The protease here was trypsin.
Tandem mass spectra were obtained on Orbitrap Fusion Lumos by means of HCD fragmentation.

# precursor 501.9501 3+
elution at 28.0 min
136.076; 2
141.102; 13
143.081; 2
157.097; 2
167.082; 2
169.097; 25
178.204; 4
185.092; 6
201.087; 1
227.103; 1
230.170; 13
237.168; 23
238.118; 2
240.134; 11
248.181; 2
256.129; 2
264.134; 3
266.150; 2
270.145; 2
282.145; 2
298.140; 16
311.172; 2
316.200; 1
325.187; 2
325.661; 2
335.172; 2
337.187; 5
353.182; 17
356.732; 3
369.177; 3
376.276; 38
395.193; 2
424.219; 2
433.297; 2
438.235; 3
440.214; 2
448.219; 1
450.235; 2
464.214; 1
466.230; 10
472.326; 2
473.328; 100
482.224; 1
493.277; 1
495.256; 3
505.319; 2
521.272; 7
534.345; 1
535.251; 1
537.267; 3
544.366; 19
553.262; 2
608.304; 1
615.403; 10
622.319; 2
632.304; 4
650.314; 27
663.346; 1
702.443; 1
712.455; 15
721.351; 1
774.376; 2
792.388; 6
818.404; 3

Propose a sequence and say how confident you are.
AAPSPAPAEPAAPK(+229.16) [almost certain, 99%]

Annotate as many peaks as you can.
[(376.28, "y1"), (473.33, "y2"), (237.17, "y2++"), (544.37, "y3"), (615.40, "y4"), (712.46, "y5"), (356.73, "y5++"), (143.08, "b2"), (240.13, "b3"), (424.22, "b5"), (495.26, "b6"), (663.35, "b8"), (792.39, "b9"), (774.38, "b9-H2O"), (141.10, "int AP-CO"), (157.10, "int PS-CO"), (167.08, "int PS-H2O"), (169.10, "int AP"), (185.09, "int PS"), (201.09, "int AE"), (227.10, "int EP"), (238.12, "int APS-H2O"), (256.13, "int APS"), (264.13, "int PSP-H2O"), (266.15, "int PAP"), (282.15, "int PSP"), (298.14, "int PAE"), (337.19, "int PAPA"), (353.18, "int APSP"), (369.18, "int APAE"), (395.19, "int PAEP"), (450.24, "int PSPAP"), (466.23, "int PAPAE"), (521.27, "int PSPAPA"), (537.27, "int PAEPAA"), (230.17, "cleaved tag")]

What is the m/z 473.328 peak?
The annotation at m/z 473.328 is y2, which stands for the last 2 residues (PK), charge 1+.

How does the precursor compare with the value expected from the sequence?
Theoretical m/z = 501.9505, thus error = -0.7 ppm.